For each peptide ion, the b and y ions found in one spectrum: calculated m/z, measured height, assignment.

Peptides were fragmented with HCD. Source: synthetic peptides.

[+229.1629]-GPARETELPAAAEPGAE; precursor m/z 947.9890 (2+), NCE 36
148.060, int 120 = y1
219.098, int 130 = y2
276.119, int 110 = y3
287.192, int 30 = b1
373.172, int 999 = y4
502.214, int 20 = y5
542.303, int 90 = b8^2
590.830, int 80 = b9^2
611.383, int 10 = b4
626.348, int 200 = b10^2
661.867, int 320 = b11^2
697.385, int 260 = b12^2
740.425, int 10 = b5
761.907, int 290 = b13^2
810.433, int 20 = b14^2
838.944, int 40 = b15^2
874.462, int 10 = b16^2
970.516, int 70 = b7
1083.600, int 50 = b8
1251.689, int 10 = b10
1322.727, int 10 = b11
1522.806, int 10 = b13

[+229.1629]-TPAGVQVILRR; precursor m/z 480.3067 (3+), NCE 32
175.119, int 360 = y1
279.198, int 50 = y4^2
328.732, int 50 = y5^2
331.218, int 210 = b1
392.761, int 110 = y6^2
428.271, int 10 = b2
442.295, int 30 = y7^2
444.304, int 100 = y3
470.806, int 40 = y8^2
499.308, int 100 = b3
506.325, int 30 = y9^2
554.850, int 659 = y10^2
556.329, int 999 = b4
557.388, int 120 = y4
632.901, int 430 = b10^2
655.398, int 529 = b5
656.457, int 130 = y5
783.456, int 320 = b6
882.525, int 120 = b7
940.605, int 10 = y8
995.609, int 30 = b8
1108.693, int 40 = y10

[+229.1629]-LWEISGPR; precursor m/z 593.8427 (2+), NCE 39
175.119, int 370 = y1
272.172, int 170 = y2
329.193, int 200 = y3
343.254, int 999 = b1
416.225, int 190 = y4
529.309, int 689 = y5
658.376, int 939 = b3
771.460, int 240 = b4
844.431, int 460 = y7
858.492, int 180 = b5
915.514, int 160 = b6

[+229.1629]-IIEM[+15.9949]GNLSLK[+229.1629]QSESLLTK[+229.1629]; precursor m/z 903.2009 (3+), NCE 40
343.254, int 999 = b1
376.276, int 559 = y1
456.338, int 380 = b2
477.323, int 440 = y2
585.381, int 450 = b3
590.407, int 340 = y3
703.492, int 150 = y4
732.416, int 20 = b4
746.461, int 150 = y9^2
787.473, int 40 = b10^2
789.438, int 30 = b5
790.524, int 260 = y5
803.003, int 60 = y10^2
846.519, int 120 = y11^2
903.061, int 140 = y12^2
919.566, int 140 = y6
960.083, int 40 = y13^2
988.593, int 170 = y14^2
1006.598, int 280 = y7
1134.657, int 260 = y8
1491.915, int 60 = y9
1692.031, int 20 = y11

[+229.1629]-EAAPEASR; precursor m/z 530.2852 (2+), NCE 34
175.119, int 679 = y1
333.188, int 949 = y3
359.213, int 529 = b1
430.250, int 300 = b2
501.287, int 979 = b3
559.283, int 260 = y5
630.321, int 160 = y6
701.358, int 460 = y7
727.382, int 999 = b5
798.419, int 380 = b6
885.452, int 300 = b7

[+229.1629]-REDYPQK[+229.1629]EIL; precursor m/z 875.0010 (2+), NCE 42
386.271, int 220 = b1
515.314, int 100 = b2
630.341, int 999 = b3
688.390, int 120 = b7^2
731.486, int 70 = y4
752.912, int 260 = b8^2
793.404, int 110 = b4
809.454, int 30 = b9^2
956.598, int 180 = y6
1018.516, int 70 = b6
1119.661, int 160 = y7

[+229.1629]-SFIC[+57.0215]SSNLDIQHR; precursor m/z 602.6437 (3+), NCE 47
175.119, int 360 = y1
312.178, int 120 = y2
317.202, int 450 = b1
440.236, int 100 = y3
464.271, int 999 = b2
553.320, int 250 = y4
577.355, int 350 = b3
668.347, int 110 = y5
737.385, int 70 = b4
781.432, int 30 = y6
824.417, int 30 = b5
895.474, int 10 = y7
911.449, int 10 = b6
982.506, int 10 = y8
1025.492, int 10 = b7

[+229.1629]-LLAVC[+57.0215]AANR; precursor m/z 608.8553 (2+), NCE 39
175.119, int 699 = y1
289.162, int 80 = y2
343.254, int 999 = b1
360.199, int 70 = y3
431.236, int 110 = y4
456.338, int 609 = b2
527.375, int 859 = b3
591.267, int 200 = y5
626.444, int 749 = b4
690.335, int 250 = y6
761.372, int 539 = y7
786.474, int 390 = b5
857.512, int 280 = b6
874.456, int 769 = y8
928.549, int 170 = b7

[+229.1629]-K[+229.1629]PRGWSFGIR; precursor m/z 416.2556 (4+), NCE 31
173.116, int 20 = y3^2
175.119, int 949 = y1
246.650, int 100 = y4^2
280.866, int 340 = b3^3
288.203, int 80 = y2
290.166, int 30 = y5^2
294.218, int 360 = b1^2
299.873, int 90 = b4^3
345.224, int 999 = y3
361.899, int 50 = b5^3
390.910, int 210 = b6^3
420.795, int 20 = b3^2
439.933, int 160 = b7^3
449.305, int 60 = b4^2
458.940, int 999 = b8^3
492.293, int 669 = y4
496.634, int 350 = b9^3
538.293, int 320 = y9^2
542.345, int 20 = b5^2
579.325, int 559 = y5
585.861, int 100 = b6^2
587.428, int 50 = b1
659.395, int 80 = b7^2
687.906, int 869 = b8^2
765.404, int 80 = y6
822.426, int 170 = y7

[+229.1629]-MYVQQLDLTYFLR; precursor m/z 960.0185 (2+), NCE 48
175.119, int 559 = y1
288.203, int 90 = y2
361.211, int 999 = b1
435.271, int 70 = y3
524.274, int 799 = b2
598.335, int 70 = y4
623.342, int 420 = b3
699.382, int 40 = y5
751.401, int 270 = b4
812.466, int 220 = y6
879.460, int 120 = b5
992.544, int 30 = b6
1040.578, int 20 = y8
1107.571, int 100 = b7

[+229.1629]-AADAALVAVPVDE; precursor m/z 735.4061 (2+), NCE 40
148.060, int 40 = y1
263.087, int 140 = y2
301.207, int 60 = b1
362.156, int 40 = y3
372.244, int 50 = b2
459.209, int 260 = y4
487.271, int 290 = b3
558.308, int 220 = b4
629.346, int 879 = b5
742.430, int 999 = b6
841.498, int 360 = b7
912.535, int 240 = b8
1011.604, int 20 = b9

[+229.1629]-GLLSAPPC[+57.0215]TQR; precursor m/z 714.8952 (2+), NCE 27
175.119, int 260 = y1
287.192, int 190 = b1
303.178, int 60 = y2
400.276, int 460 = b2
404.225, int 50 = y3
513.360, int 400 = b3
600.392, int 370 = b4
661.309, int 60 = y5
671.429, int 999 = b5
758.361, int 729 = y6
768.482, int 60 = b6
829.398, int 160 = y7
916.431, int 290 = y8
1025.565, int 40 = b8
1029.515, int 180 = y9
1142.599, int 40 = y10
1254.671, int 60 = b10

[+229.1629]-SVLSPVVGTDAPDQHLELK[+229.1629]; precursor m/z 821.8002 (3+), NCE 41
317.202, int 310 = b1
376.276, int 589 = y1
416.271, int 539 = b2
434.776, int 100 = y5^2
489.360, int 500 = y2
498.806, int 10 = y6^2
529.355, int 589 = b3
556.319, int 20 = y7^2
604.845, int 70 = y8^2
616.387, int 999 = b4
618.402, int 759 = y3
640.364, int 40 = y9^2
713.440, int 70 = b5
731.486, int 539 = y4
812.508, int 549 = b6
868.545, int 180 = y5
911.576, int 200 = b7
968.598, int 60 = b8
996.604, int 30 = y6
1111.631, int 40 = y7
1184.672, int 100 = b10
1208.684, int 50 = y8
1255.710, int 40 = b11
1279.721, int 20 = y9

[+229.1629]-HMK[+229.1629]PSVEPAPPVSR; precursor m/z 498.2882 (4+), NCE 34
175.119, int 70 = y1
229.640, int 100 = y4^2
262.151, int 20 = y2
278.166, int 719 = y5^2
285.847, int 50 = b3^3
318.198, int 20 = b4^3
347.209, int 120 = b5^3
361.219, int 40 = y3
362.211, int 40 = y7^2
367.229, int 70 = b1
380.232, int 30 = b6^3
423.246, int 210 = b7^3
428.267, int 639 = b3^2
455.597, int 210 = b8^3
458.272, int 599 = y4
476.794, int 40 = b4^2
498.270, int 949 = b2
520.310, int 280 = b5^2
555.325, int 939 = y5
569.844, int 390 = b6^2
626.362, int 80 = y6
634.365, int 999 = b7^2
682.892, int 150 = b8^2
718.410, int 300 = b9^2
723.415, int 280 = y7
855.528, int 20 = b3